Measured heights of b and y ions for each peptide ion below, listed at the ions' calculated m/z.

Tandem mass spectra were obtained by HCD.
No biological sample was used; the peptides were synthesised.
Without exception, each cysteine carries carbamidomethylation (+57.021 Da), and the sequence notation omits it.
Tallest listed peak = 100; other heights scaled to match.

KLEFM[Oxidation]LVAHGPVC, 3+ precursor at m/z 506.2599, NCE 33
179.05 100 y1+
242.19 3 b2+
278.12 2 y2+
333.17 6 b5++
371.23 3 b3+
375.17 2 y3+
389.71 1 b6++
432.19 5 y4+
439.25 1 b7++
518.30 11 b4+
543.29 8 b9++
569.25 3 y5+
571.80 26 b10++
620.33 8 b11++
640.29 7 y6+
665.33 6 b5+
669.87 9 b12++
739.36 4 y7+
778.42 5 b6+
852.44 3 y8+
877.49 2 b7+
948.52 4 b8+
1085.58 2 b9+
1142.60 2 b10+

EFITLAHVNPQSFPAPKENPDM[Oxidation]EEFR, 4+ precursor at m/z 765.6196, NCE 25
175.12 2 y1+
226.12 14 y3++
277.12 28 b2+
322.19 6 y2+
390.20 5 b3+
451.23 2 y3+
470.20 5 y7++
491.25 2 b4+
513.27 1 b9++
525.91 18 y13+++
561.80 4 b10++
574.93 5 y14+++
580.27 1 y4+
604.33 1 b5+
625.83 2 b11++
655.79 1 y10++
669.35 4 b12++
675.37 1 b6+
678.98 22 y17+++
704.31 32 y11++
727.31 4 y5+
739.83 6 y12++
788.36 100 y13++
795.70 3 y20+++
812.43 1 b7+
819.38 7 y21+++
857.08 5 y22+++
861.89 12 y14++
870.42 2 b23+++
890.76 22 y23+++
905.41 27 y15++
911.50 2 b8+
928.45 15 y24+++
939.39 5 y7+
969.44 2 y16++
1017.96 5 y17++
1025.54 10 b9+
1053.43 2 y8+
1074.99 2 y18++
1124.52 1 y19++
1182.47 2 y9+
1337.68 1 b12+
1407.62 1 y11+

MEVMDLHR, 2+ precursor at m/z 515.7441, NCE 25
175.12 10 y1+
261.09 92 b2+
312.18 8 y2+
336.17 3 y5++
360.16 28 b3+
385.70 39 y6++
425.26 14 y3+
450.22 16 y7++
491.20 1 b4+
540.29 31 y4+
606.23 2 b5+
671.33 71 y5+
719.31 1 b6+
770.40 100 y6+
856.37 4 b7+
899.44 30 y7+

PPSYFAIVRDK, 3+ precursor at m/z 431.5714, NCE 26
147.11 20 y1+
259.16 4 y4++
315.70 8 y5++
351.22 3 y6++
418.24 7 y3+
445.21 20 b4+
517.31 48 y4+
549.80 12 y9++
573.80 8 b10++
592.28 16 b5+
598.33 100 y10++
630.39 26 y5+
663.31 38 b6+
701.43 18 y6+
776.40 5 b7+
848.50 7 y7+
1011.56 4 y8+

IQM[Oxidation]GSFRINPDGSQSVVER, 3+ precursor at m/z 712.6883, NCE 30
175.12 4 y1+
242.15 39 b2+
389.19 7 b3+
403.23 9 y3+
502.30 3 y4+
532.27 4 b9++
537.26 21 y10++
589.33 13 y5+
717.39 6 y6+
728.88 4 y13++
802.41 6 y14++
804.42 7 y7+
845.93 7 y15++
861.44 22 y8+
874.44 59 y16++
916.95 17 b17++
947.96 100 y17++
976.47 6 y9+
1011.99 4 y18++
1063.54 7 b9+
1073.52 15 y10+

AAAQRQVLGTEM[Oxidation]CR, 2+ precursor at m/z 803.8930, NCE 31
175.12 80 y1+
335.15 22 y2+
482.18 79 y3+
498.28 34 b5+
626.34 25 b6+
725.41 43 b7+
769.30 100 y6+
838.49 95 b8+
882.38 77 y7+
981.45 32 y8+
996.56 23 b10+
1109.51 32 y9+
1125.60 97 b11+

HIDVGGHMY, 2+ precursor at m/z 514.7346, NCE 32
182.08 12 y1+
251.15 37 b2+
313.12 15 y2+
358.68 100 b7++
366.18 12 b3+
424.20 11 b8++
450.18 13 y3+
465.25 6 b4+
507.20 3 y4+
522.27 4 b5+
564.22 10 y5+
579.29 75 b6+
663.29 10 y6+
716.35 27 b7+
778.32 31 y7+
847.39 1 b8+
891.40 14 y8+

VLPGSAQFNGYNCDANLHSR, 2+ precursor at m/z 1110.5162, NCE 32
175.12 6 y1+
399.21 17 y3+
626.34 6 y5+
697.37 24 y6+
972.43 8 y8+
1004.44 100 y18++
1086.47 15 y9+
1249.54 12 y10+
1306.56 42 y11+
1420.60 22 y12+
1567.67 23 y13+

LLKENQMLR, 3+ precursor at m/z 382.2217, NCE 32
175.12 58 y1+
210.13 1 y3++
227.18 5 b2+
288.20 43 y2+
299.68 2 b5++
355.27 1 b3+
419.24 44 y3+
429.23 4 b7++
459.74 48 y7++
484.31 6 b4+
516.29 10 y8++
547.30 14 y4+
598.36 3 b5+
661.35 45 y5+
726.41 1 b6+
790.39 100 y6+
857.45 1 b7+
918.48 6 y7+

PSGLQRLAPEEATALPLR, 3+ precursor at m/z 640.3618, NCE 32
175.12 11 y1+
185.09 16 b2+
193.13 1 y3++
242.11 6 b3+
249.67 2 y4++
288.20 1 y2+
320.18 8 b6++
335.72 2 y6++
355.20 4 b4+
376.72 7 b7++
385.26 33 y3+
412.24 22 b8++
460.77 6 b9++
483.26 2 b5+
498.34 24 y4+
525.29 13 b10++
548.80 17 y10++
569.38 37 y5+
584.32 2 y11++
589.81 21 b11++
625.33 16 b12++
640.86 7 y12++
670.42 43 y6+
675.85 5 b13++
711.37 3 b14++
718.91 5 y13++
741.46 33 y7+
752.44 7 b7+
782.94 14 y14++
823.48 50 b8+
839.49 6 y15++
868.00 48 y16++
870.50 22 y8+
911.51 100 y17++
999.55 9 y9+
1049.57 7 b10+
1096.60 21 y10+
1167.64 3 y11+
1178.62 5 b11+
1249.65 4 b12+
1280.72 1 y12+

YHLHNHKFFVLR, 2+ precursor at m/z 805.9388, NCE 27
175.12 27 y1+
288.20 7 y2+
301.13 100 b2+
387.27 6 y3+
414.21 79 b3+
534.34 15 y4+
551.27 21 b4+
599.34 28 y9++
655.88 92 y10++
665.32 14 b5+
681.41 22 y5+
724.41 43 y11++
802.37 9 b6+
809.50 24 y6+
930.47 10 b7+
946.56 45 y7+
1060.61 57 y8+
1077.54 4 b8+
1197.66 93 y9+
1224.61 5 b9+
1310.75 40 y10+
1436.76 12 b11+

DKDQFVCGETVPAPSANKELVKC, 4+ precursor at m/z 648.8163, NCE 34
179.05 47 y1+
244.13 5 b2+
307.14 36 y2+
359.16 4 b3+
367.18 1 b6++
382.54 3 y10+++
406.21 6 y3+
406.22 6 y11+++
438.57 8 y12+++
481.26 3 y8++
487.21 7 b4+
519.30 4 y4+
524.78 4 y9++
573.30 100 y10++
590.75 2 b10++
608.82 16 y11++
634.28 12 b5+
648.34 10 y5+
657.35 81 y12++
706.88 7 y13++
733.35 12 b6+
757.41 3 y14++
776.43 2 y6+
850.44 6 y16++
890.48 3 y7+
893.38 3 b7+
950.40 2 b8+
961.51 2 y8+
1048.55 3 y9+
1079.45 3 b9+
1145.60 13 y10+
1180.49 4 b10+
1216.64 1 y11+
1313.69 9 y12+